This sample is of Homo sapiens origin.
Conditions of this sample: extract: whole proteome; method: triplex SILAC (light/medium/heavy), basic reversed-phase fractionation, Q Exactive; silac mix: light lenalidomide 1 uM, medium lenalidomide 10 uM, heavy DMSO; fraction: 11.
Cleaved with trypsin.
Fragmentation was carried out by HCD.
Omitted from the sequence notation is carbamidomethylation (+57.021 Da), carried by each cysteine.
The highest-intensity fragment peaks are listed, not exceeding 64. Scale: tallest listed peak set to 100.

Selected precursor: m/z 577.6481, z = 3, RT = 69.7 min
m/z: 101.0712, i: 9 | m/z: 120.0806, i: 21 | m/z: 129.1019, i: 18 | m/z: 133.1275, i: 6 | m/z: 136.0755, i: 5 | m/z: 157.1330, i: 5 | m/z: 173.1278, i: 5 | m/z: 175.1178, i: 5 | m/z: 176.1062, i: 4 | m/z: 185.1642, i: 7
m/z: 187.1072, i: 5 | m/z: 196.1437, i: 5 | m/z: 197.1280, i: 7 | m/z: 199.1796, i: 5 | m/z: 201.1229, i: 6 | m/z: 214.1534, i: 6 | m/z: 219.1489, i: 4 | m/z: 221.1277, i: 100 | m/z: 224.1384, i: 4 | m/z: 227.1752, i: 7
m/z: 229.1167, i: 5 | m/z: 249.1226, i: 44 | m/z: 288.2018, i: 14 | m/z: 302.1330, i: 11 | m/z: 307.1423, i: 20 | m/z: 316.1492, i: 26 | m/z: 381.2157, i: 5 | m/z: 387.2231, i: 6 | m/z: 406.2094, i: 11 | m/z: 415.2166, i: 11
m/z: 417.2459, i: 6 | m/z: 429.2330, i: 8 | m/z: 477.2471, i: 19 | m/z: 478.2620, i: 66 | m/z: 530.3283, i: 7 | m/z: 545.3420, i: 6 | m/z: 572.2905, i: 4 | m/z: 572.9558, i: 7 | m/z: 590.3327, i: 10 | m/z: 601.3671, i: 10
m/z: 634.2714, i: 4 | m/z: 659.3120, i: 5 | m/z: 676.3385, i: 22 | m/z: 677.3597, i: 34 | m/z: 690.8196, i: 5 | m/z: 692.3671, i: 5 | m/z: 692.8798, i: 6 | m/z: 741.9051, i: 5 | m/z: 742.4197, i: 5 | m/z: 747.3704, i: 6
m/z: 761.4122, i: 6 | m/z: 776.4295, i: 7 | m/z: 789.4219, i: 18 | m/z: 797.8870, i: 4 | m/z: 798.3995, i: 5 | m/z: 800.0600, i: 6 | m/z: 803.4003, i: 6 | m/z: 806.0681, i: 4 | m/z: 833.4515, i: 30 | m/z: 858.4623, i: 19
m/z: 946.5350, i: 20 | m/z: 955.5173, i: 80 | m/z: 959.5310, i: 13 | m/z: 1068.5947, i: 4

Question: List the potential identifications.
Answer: {"TFVSDLLPPTDKELR": "high"}

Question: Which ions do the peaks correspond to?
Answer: 175.1178 (y1 +R), 288.2018 (y2 +L), 417.2459 (y3 +E), 545.3420 (y4 +K), 761.4122 (y6 +TD), 381.2157 (y6^2), 858.4623 (y7 +P), 955.5173 (y8 +P), 478.2620 (y8^2), 1068.5947 (y9 +L), 692.3671 (y12^2 +SDL), 741.9051 (y13^2 +V), 249.1226 (b2 +TF), 776.4295 (b7), 221.1277 (a2), 187.1072 (int VS), 199.1796 (int LL-28), 201.1229 (int DL-28), 227.1752 (int LL), 229.1167 (int DL), 302.1330 (int VSD), 316.1492 (int SDL), 415.2166 (int VSDL), 429.2330 (int SDLL), 120.0806 (immonium F)